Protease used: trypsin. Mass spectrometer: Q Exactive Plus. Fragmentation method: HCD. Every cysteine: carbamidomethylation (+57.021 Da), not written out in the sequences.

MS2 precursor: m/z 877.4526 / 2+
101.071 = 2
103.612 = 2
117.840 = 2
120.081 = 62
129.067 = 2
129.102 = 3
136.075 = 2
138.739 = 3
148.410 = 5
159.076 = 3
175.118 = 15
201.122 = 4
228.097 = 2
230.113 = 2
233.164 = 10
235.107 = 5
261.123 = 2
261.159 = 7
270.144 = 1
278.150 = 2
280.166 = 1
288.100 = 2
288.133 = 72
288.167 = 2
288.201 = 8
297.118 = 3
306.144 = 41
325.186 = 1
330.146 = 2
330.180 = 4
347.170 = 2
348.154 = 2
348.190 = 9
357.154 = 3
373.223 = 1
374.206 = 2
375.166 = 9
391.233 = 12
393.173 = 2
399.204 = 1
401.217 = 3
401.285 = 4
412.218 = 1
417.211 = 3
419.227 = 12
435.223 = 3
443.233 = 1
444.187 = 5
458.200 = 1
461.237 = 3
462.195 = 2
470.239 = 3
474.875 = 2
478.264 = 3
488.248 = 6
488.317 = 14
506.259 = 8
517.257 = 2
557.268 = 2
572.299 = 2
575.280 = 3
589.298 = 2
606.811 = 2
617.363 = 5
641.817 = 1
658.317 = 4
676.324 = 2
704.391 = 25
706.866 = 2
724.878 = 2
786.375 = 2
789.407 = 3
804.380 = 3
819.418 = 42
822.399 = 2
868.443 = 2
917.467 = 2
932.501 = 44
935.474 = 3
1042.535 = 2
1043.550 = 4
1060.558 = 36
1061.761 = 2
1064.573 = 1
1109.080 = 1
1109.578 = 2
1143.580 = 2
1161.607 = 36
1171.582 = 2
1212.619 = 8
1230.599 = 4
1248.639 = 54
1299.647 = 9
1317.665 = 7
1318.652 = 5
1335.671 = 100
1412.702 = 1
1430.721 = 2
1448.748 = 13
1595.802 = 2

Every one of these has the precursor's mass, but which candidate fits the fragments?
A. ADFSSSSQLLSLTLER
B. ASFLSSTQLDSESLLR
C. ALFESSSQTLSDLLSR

Best fit: B
The b and y ions that match come to 1 for A, 20 for B and 3 for C.

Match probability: 99%
Fragment assignments:
m/z 175.118: y1
m/z 288.201: y2
m/z 401.285: y3
m/z 488.317: y4
m/z 617.363: y5
m/z 704.391: y6
m/z 819.418: y7
m/z 932.501: y8
m/z 1060.558: y9
m/z 1161.607: y10
m/z 1248.639: y11
m/z 1335.671: y12
m/z 1448.748: y13
m/z 724.878: y13(2+)
m/z 159.076: b2
m/z 306.144: b3
m/z 419.227: b4
m/z 506.259: b5
m/z 822.399: b8
m/z 935.474: b9
m/z 572.299: y10-H2O(2+)
m/z 1317.665: y12-H2O
m/z 1318.652: y12-NH3
m/z 789.407: y14-H2O(2+)
m/z 288.133: b3-H2O
m/z 401.217: b4-H2O
m/z 488.248: b5-H2O
m/z 575.280: b6-H2O
m/z 676.324: b7-H2O
m/z 804.380: b8-H2O
m/z 917.467: b9-H2O
m/z 278.150: a3
m/z 391.233: a4
m/z 478.264: a5
m/z 868.443: p-H2O(2+)
m/z 201.122: internal-LS
m/z 230.113: internal-TQ
m/z 233.164: internal-FL-CO
m/z 235.107: internal-SF
m/z 261.159: internal-FL
m/z 330.180: internal-SFL-H2O
m/z 348.190: internal-SFL
m/z 435.223: internal-SFLS
m/z 101.071: immonium Q
m/z 120.081: immonium F